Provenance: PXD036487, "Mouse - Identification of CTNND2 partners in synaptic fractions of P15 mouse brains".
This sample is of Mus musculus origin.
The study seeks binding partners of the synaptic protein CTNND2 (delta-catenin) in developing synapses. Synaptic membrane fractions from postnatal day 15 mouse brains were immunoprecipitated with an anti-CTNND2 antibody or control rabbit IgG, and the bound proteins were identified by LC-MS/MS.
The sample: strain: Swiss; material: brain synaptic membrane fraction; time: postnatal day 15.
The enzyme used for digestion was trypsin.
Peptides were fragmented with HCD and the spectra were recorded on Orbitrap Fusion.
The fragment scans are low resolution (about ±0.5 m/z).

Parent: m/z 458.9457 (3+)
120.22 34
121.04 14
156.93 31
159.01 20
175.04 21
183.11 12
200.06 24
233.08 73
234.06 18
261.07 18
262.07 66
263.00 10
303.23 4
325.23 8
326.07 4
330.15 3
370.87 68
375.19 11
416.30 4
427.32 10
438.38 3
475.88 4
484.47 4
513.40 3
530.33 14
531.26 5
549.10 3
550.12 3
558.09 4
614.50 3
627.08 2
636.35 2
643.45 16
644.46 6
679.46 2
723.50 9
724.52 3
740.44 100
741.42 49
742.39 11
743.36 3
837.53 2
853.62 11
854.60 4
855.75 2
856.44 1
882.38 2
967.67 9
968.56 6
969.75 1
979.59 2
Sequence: FLFNLPLNIKR
Confidence in the match: almost certain
Formula: C67H107N17O14
Calculated monoisotopic mass: 1373.8183 Da
Backbone bonds with an ion: 10 of 10
Organism: Mus musculus
Measured neutral mass: 1373.815 Da
Marked peaks: 120.22 (imm(F)) | 156.93 (y1-H2O) | 175.04 (y1) | 233.08 (a2) | 261.07 (b2) | 303.23 (y2) | 370.87 (y6++) | 416.30 (y3) | 427.32 (y7++) | 484.47 (y8++) | 513.40 (y4-NH3) | 530.33 (y4) | 531.26 (y4 M+1) | 558.09 (y9++) | 614.50 (y10++) | 643.45 (y5) | 644.46 (y5 M+1) | 723.50 (y6-NH3) | 724.52 (y6-NH3 M+1) | 740.44 (y6) | 741.42 (y6 M+1) | 853.62 (y7) | 854.60 (y7 M+1) | 967.67 (y8) | 968.56 (y8 M+1)